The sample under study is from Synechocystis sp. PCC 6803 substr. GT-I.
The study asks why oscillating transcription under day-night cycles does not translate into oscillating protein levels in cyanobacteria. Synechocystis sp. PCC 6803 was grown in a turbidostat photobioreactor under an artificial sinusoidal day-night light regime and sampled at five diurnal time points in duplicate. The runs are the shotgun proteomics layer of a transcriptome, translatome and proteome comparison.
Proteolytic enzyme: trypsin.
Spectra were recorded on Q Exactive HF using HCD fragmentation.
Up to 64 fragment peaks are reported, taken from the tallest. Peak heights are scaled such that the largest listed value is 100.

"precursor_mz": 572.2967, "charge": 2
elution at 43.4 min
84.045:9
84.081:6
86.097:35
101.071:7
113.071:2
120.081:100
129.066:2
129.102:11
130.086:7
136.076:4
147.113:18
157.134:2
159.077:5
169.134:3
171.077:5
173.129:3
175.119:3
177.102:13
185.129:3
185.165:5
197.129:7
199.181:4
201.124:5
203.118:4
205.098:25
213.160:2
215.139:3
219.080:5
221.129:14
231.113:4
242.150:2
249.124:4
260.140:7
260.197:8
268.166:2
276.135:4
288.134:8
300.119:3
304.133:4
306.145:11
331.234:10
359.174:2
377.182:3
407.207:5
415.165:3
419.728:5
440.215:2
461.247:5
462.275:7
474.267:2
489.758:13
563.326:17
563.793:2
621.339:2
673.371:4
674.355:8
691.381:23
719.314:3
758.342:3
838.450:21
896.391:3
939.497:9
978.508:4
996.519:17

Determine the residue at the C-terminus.
Lysine [K].

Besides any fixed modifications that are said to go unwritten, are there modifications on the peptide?
None to report.

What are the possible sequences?
- FGTFQTMALK | almost certain

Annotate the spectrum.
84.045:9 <Q-NH3 immonium>
84.081:6 <K-NH3 immonium>
86.097:35 <L/I immonium>
101.071:7 <Q immonium>
113.071:2 <unassigned>
120.081:100 <F immonium>
129.066:2 <unassigned>
129.102:11 <y1-H2O>
130.086:7 <y1-NH3>
136.076:4 <unassigned>
147.113:18 <y1>
157.134:2 <int(AL-CO)>
159.077:5 <int(GT)>
169.134:3 <unassigned>
171.077:5 <unassigned>
173.129:3 <unassigned>
175.119:3 <unassigned>
177.102:13 <a2>
185.129:3 <int(AL)>
185.165:5 <unassigned>
197.129:7 <unassigned>
199.181:4 <unassigned>
201.124:5 <unassigned>
203.118:4 <unassigned>
205.098:25 <b2>
213.160:2 <unassigned>
215.139:3 <unassigned>
219.080:5 <unassigned>
221.129:14 <int(TF-CO)>
231.113:4 <int(TF-H2O)>
242.150:2 <unassigned>
249.124:4 <int(TF)>
260.140:7 <unassigned>
260.197:8 <y2>
268.166:2 <unassigned>
276.135:4 <int(FQ)>
288.134:8 <b3-H2O>
300.119:3 <unassigned>
304.133:4 <int(TMA)>
306.145:11 <b3>
331.234:10 <y3>
359.174:2 <int(TFQ-H2O)>
377.182:3 <int(TFQ)>
407.207:5 <unassigned>
415.165:3 <unassigned>
419.728:5 <y7++>
440.215:2 <unassigned>
461.247:5 <y8-H2O++>
462.275:7 <y4>
474.267:2 <unassigned>
489.758:13 <y9-H2O++>
563.326:17 <y5>
563.793:2 <unassigned>
621.339:2 <unassigned>
673.371:4 <y6-H2O>
674.355:8 <y6-NH3>
691.381:23 <y6>
719.314:3 <unassigned>
758.342:3 <unassigned>
838.450:21 <y7>
896.391:3 <unassigned>
939.497:9 <y8>
978.508:4 <y9-H2O>
996.519:17 <y9>

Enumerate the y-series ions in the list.
y1, y2, y3, y4, y5, y6, y7, y8 and y9.

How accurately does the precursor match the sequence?
By calculation the m/z is 572.2970, which means an error of -0.5 ppm.

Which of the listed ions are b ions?
b2 and b3.